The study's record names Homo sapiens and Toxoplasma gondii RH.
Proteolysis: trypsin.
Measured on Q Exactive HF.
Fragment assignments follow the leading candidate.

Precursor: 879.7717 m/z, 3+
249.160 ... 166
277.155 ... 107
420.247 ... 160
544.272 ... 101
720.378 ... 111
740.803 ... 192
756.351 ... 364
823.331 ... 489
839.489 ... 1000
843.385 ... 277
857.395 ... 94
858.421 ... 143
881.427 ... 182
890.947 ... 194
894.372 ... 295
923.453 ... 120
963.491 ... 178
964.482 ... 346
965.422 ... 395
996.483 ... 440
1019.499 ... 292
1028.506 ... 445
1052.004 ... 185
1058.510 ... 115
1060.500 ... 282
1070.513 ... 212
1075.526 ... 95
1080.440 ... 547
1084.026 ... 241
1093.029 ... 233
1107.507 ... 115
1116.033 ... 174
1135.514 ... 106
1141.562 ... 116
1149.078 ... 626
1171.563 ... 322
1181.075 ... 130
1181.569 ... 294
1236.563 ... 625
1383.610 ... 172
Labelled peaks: 839.489 y7, 1149.078 y20-CH4SO²⁺, 1028.506 y18-CH4SO²⁺, 996.483 y17²⁺, 964.482 y17-CH4SO²⁺, 1181.569 y20²⁺ 13C, 1060.500 y18²⁺, 1052.004 y18-NH3²⁺, 1116.033 y19-NH3²⁺, 249.160 a2, 420.247 y7²⁺, 858.421 y15²⁺, 1181.075 y20²⁺, 720.378 y13²⁺, 277.155 b2
Rank 1: YILQQFEEM[+15.9949]GLVESDPEKPGRR
How sure: 90%
Close rivals: none
Modifications: oxidation on M9
Elemental formula: C115H181N31O38S
Calculated mass: 2636.2905 Da
Mass error: +1.1 ppm
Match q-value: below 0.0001
Observed mass: 2636.293 Da
Further peaks fit a co-eluting peptide: SQNLSPTELDTAFGVDAAGNC[+57.0215]DTTR, charge 3, m/z 880.74; its peaks: 823.331 y7, 857.395 b8, 894.372 y8, 1080.440 y10